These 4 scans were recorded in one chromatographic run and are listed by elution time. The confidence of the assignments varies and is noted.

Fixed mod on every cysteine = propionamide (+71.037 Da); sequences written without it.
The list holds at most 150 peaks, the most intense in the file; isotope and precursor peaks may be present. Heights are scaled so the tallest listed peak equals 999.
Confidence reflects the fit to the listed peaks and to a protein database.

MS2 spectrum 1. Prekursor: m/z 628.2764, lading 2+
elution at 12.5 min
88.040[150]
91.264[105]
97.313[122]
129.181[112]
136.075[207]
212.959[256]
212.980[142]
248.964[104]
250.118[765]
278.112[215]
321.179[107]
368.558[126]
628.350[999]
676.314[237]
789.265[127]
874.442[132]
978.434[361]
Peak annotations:
* 321.179 = y3
* 676.314 = y6
* 978.434 = y9
* 278.112 = b2
* 250.118 = a2
* 136.075 = immonium Y
Call: NYTNSPEESSK (70%)

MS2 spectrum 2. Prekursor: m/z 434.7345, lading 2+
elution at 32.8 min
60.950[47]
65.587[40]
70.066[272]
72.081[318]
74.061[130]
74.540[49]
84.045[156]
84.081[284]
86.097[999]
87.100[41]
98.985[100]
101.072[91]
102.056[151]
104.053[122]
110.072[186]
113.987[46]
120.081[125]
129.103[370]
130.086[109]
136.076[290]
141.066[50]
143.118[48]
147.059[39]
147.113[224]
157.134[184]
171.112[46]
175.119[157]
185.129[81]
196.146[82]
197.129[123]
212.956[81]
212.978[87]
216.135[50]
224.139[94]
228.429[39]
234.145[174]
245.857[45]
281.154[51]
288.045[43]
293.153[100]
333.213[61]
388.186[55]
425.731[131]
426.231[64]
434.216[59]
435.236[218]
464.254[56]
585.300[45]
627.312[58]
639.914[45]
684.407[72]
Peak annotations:
* 147.113 = y1
* 234.145 = y2
* 333.213 = y3
* 464.254 = y4
* 627.312 = y5
* 129.103 = y1-H2O
* 130.086 = y1-NH3
* 216.135 = y2-H2O
* 224.139 = b2-H2O
* 388.186 = b3-NH3
* 101.072 = a1
* 425.731 = parent-H2O 2+
* 72.081 = immonium V
* 84.045 = immonium Q-NH3
* 84.081 = immonium K-NH3
* 86.097 = immonium L/I
* 104.053 = immonium M
* 136.076 = immonium Y
* 87.100 = immonium L/I 13C
* 426.231 = parent-H2O 2+ 13C
Call: QLYMVSK (95%)
Error: +2.3 ppm

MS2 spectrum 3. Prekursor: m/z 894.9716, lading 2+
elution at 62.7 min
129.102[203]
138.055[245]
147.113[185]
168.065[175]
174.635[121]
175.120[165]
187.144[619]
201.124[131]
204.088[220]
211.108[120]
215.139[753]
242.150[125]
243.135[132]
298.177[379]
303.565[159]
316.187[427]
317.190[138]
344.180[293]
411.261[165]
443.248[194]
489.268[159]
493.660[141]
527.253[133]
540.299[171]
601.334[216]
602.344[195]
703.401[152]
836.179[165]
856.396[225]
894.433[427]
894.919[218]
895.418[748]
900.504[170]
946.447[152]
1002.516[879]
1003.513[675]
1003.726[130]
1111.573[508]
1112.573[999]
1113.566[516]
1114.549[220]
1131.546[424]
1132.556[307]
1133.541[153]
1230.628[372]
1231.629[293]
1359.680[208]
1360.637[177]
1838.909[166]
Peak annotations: none made
Call: no reliable match
Some peaks fit a peptide that may have been co-isolated: TITLEVEPSDTIENVK, 2+, precursor 894.47. Ions: y1 147.113, b2 215.139, b3 316.187, y4 489.268, y6 703.401, y9 1002.516, y10 1131.546, y11 1230.628

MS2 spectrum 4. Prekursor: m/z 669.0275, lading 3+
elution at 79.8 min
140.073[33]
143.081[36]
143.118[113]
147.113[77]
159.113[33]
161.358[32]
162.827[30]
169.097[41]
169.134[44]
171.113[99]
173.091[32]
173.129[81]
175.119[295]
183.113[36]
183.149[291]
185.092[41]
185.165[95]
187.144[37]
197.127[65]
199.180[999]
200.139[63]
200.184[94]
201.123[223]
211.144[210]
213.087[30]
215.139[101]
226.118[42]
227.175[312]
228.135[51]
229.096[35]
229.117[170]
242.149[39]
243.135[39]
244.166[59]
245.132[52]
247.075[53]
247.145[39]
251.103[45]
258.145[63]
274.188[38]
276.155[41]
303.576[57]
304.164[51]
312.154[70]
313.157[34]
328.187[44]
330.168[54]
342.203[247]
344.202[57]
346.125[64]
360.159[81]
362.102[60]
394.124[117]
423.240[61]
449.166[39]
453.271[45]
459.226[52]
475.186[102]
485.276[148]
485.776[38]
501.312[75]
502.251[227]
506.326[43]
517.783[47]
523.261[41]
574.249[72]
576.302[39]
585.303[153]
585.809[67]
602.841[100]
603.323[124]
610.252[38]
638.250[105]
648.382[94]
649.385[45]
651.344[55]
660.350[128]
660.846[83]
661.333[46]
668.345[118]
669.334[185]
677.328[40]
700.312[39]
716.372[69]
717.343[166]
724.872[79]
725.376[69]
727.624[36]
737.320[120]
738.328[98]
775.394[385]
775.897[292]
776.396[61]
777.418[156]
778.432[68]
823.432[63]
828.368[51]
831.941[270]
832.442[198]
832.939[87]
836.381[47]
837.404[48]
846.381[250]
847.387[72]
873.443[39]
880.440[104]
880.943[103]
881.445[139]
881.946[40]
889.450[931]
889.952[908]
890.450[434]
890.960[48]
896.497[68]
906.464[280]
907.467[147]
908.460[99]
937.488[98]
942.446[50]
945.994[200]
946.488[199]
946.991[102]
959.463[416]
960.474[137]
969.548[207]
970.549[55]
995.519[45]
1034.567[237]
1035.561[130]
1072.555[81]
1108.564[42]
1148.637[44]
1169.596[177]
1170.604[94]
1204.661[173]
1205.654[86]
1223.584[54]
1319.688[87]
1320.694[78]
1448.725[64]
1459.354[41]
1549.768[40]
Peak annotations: none made
Call: no peptide assigned
Some peaks fit a peptide that may have been co-isolated: YDDMLVVPIIENTPEEK, 3+, precursor 669.00. Ions: y1 147.113, y2 276.155, b3 394.124, y4 502.251, b5 638.250, y6 717.343, b6 737.320, b7 836.381, y7 846.381, y8 959.463, y9 1072.555

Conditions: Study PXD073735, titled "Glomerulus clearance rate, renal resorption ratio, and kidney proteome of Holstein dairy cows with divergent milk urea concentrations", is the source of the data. Taxonomy: Bos taurus. Sample details: strain: German Holstein; material: kidney cortex and medulla; medium: total mixed ration, 15% crude protein. Proteolysis: trypsin. Instrument used: Q Exactive HF.